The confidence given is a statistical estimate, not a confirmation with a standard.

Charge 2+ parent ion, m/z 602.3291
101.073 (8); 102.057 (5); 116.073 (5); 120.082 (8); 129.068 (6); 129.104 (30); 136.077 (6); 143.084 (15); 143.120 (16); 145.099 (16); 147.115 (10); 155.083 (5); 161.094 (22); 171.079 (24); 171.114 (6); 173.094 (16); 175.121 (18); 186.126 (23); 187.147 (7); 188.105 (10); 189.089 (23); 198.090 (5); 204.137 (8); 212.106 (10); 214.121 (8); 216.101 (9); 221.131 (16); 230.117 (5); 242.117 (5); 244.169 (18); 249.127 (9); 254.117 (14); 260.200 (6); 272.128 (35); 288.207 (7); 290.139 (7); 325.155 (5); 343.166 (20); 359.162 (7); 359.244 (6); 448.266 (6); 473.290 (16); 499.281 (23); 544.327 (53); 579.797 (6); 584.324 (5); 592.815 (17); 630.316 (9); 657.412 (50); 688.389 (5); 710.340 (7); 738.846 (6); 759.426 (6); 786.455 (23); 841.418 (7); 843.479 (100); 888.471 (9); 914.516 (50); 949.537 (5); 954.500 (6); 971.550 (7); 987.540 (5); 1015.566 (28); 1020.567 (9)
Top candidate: TSTAGEIANAIR - 99%
PTMs: none
Molecular formula: C49H86N16O19
Mass error: +15.1 ppm
Explained intensity: 62%
Cleavages seen: 10 of 11
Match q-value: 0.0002
Precursor neutral mass: 1202.644 Da
Order not fixed by the main ion series: T1-S2
Fragment annotation:
101.073 (8) (internal AG-CO); 102.057 (5) (imm E); 116.073 (5) (none); 120.082 (8) (none); 129.068 (6) (internal AG); 129.104 (30) (none); 136.077 (6) (none); 143.084 (15) (none); 143.120 (16) (none); 145.099 (16) (internal TA-CO); 147.115 (10) (none); 155.083 (5) (internal TA-H2O); 161.094 (22) (a2); 171.079 (24) (b2-H2O); 171.114 (6) (none); 173.094 (16) (internal TA); 175.121 (18) (y1); 186.126 (23) (none); 187.147 (7) (none); 188.105 (10) (none); 189.089 (23) (b2); 198.090 (5) (none); 204.137 (8) (none); 212.106 (10) (internal TAG-H2O); 214.121 (8) (none); 216.101 (9) (none); 221.131 (16) (none); 230.117 (5) (internal TAG); 242.117 (5) (none); 244.169 (18) (none); 249.127 (9) (none); 254.117 (14) (none); 260.200 (6) (none); 272.128 (35) (b3-H2O); 288.207 (7) (y2); 290.139 (7) (b3); 325.155 (5) (none); 343.166 (20) (b4-H2O); 359.162 (7) (internal TAGE); 359.244 (6) (y3); 448.266 (6) (none); 473.290 (16) (y4); 499.281 (23) (y10-H2O^2+); 544.327 (53) (y5); 579.797 (6) (none); 584.324 (5) (none); 592.815 (17) (none); 630.316 (9) (none); 657.412 (50) (y6); 688.389 (5) (none); 710.340 (7) (none); 738.846 (6) (none); 759.426 (6) (none); 786.455 (23) (y7); 841.418 (7) (none); 843.479 (100) (y8); 888.471 (9) (none); 914.516 (50) (y9); 949.537 (5) (none); 954.500 (6) (none); 971.550 (7) (none); 987.540 (5) (none); 1015.566 (28) (y10); 1020.567 (9) (none)

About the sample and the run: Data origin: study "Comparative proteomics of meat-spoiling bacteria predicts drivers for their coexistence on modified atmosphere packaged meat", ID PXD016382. Sample details: material: bacterial cells; medium: meat simulation medium; time: exponential growth phase. Protease used: trypsin. Fragmentation was carried out by HCD, with Q Exactive HF-X as the instrument.